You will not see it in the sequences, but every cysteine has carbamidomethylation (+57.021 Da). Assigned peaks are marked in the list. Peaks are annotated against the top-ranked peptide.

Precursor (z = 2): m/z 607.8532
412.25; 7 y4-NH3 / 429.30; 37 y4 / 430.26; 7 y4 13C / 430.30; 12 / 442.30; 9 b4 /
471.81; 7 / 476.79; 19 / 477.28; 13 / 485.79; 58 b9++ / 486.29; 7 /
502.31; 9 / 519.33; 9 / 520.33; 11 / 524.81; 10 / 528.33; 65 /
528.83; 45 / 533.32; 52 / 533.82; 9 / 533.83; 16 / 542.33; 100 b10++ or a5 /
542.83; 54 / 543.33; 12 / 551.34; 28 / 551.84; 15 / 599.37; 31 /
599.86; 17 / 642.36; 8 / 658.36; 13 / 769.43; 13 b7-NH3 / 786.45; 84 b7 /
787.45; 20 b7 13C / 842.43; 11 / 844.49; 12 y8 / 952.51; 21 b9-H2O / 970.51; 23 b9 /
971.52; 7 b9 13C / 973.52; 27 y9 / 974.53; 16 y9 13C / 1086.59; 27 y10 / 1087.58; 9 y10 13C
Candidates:
  KLEAKTDPSIL: 99%
PTMs: none
Molecular formula: C54H95N13O18
Theoretical neutral mass: 1213.6918 Da
Share of listed intensity explained: 50%
Bonds covered: 6 of 10
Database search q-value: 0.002
Protein: ATP synthase peripheral stalk subunit OSCP, mitochondrial (ATP5PO, P48047)
Protein's organism: Homo sapiens
Precursor neutral mass: 1213.692 Da

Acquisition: This sample is of Homo sapiens origin. Sample conditions: material: neural retina; clinical group: healthy (no visual impairment). Enzymatic digestion was performed using chymotrypsin. Data acquired on timsTOF Pro 2. Fragment masses are of low resolution, good to about 0.5 m/z.